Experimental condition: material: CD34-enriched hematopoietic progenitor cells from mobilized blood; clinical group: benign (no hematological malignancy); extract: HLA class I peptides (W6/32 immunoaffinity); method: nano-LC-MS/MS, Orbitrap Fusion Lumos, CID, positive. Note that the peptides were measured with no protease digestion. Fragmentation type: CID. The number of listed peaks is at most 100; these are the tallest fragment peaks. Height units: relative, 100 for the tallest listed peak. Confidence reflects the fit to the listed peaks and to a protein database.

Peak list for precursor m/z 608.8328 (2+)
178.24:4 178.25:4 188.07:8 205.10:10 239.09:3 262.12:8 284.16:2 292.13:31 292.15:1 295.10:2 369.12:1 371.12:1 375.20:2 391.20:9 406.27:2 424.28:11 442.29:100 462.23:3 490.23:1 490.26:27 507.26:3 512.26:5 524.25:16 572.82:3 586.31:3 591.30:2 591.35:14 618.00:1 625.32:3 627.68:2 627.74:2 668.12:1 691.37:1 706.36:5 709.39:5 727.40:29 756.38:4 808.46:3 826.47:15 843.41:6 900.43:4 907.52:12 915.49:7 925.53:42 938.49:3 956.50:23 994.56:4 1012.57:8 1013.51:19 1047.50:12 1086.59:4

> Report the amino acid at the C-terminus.
W, tryptophan.

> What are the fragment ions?
y1: 205.10
y2: 292.13
y3: 391.20
y4: 490.26
y8: 915.49
b7: 727.40
b8: 826.47
b9: 925.53
b10: 1012.57
b3-H2O: 284.16
b7-H2O: 709.39
b8-H2O: 808.46
b9-H2O: 907.52
b10-H2O: 994.56

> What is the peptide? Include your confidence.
{"TTVPNTIVVSW": "99%"}

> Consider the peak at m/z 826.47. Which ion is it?
The annotation at m/z 826.47 is b8, which stands for the first 8 residues (TTVPNTIV), charge 1+.